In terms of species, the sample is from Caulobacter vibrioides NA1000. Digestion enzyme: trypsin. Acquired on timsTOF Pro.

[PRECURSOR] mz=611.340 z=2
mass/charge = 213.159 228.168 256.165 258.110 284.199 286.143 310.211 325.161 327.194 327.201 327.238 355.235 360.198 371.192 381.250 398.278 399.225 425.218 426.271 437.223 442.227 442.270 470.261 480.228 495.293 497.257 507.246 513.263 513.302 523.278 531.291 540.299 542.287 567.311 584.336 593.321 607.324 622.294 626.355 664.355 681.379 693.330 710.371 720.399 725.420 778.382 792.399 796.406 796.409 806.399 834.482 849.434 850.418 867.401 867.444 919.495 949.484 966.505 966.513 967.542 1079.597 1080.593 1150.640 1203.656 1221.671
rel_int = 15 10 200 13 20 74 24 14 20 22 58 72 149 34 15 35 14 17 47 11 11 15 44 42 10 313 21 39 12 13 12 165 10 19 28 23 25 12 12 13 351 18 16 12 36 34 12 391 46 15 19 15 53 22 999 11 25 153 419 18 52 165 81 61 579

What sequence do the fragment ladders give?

For the precursor at m/z 611.340 in charge state 2+, the neutral mass is 1220.665 Da.

y-ion series, C-terminus onward, starting at 19.018 (water plus a proton):
y? 360.198: +341.180 = an unresolved gap
y? 497.257: +137.059 = H
y? 681.379: +184.122 = a gap that fits A + L/I (order open)
y? 796.406: +115.027 = D
y? 867.444: +71.038 = A
y? 966.513: +99.069 = V
y? 1079.597: +113.084 = L/I
y? 1150.640: +71.043 = A
The whole peptide (MH+) lies 71.03 above the last y ion, matching A

b series, reading in from the N-terminus, initial value a proton (1.007):
b? 256.165: +255.158 = a gap that fits R + V (order open)
b? 355.235: +99.070 = V
b? 426.271: +71.036 = A
b? 725.420: +299.149 = a gap that fits L/I + W (order open)
b? 919.495: +194.075 = a gap that fits G + H (order open)
Beyond the last b ion, up to the whole peptide (MH+, less water): 284.17 = a gap that fits Q + R (order open)

Between the cleavages of b 919.495 and y 360.198, by the precursor mass: 57.01 = G

What the steps support is AALVAD(184.122 Da)HG(284.17 Da); they leave the rest open. Each L may be isoleucine.

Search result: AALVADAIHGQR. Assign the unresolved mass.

184.122 Da is AI, whose residues add up to 184.121.
284.17 Da is QR, whose residues add up to 284.160.
Peptide mass: 1220.663 Da (calculated).

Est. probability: 0.99
Marked peaks: y3 360.198; y4 497.257; y6 681.379; y7 796.406; y8 867.444; y9 966.513; y10 1079.597; y10++ 540.299; y11 1150.640; b3 256.165; b4 355.235; b5 426.271; b8 725.420; b10 919.495; y4-NH3 480.228; y5-NH3 593.321; y6-NH3 664.355; y8-H2O 849.434; y8-NH3 850.418; y8-H2O++ 425.218; y9-NH3 949.484; y10-H2O++ 531.291; y11-NH3++ 567.311; a3 228.168; a4 327.238; a5 398.278; p 1221.671; internal-LV 213.159; internal-ADA 258.110; internal-ALV 284.199; internal-VAD 286.143; internal-ADAI 371.192; internal-LVAD 399.225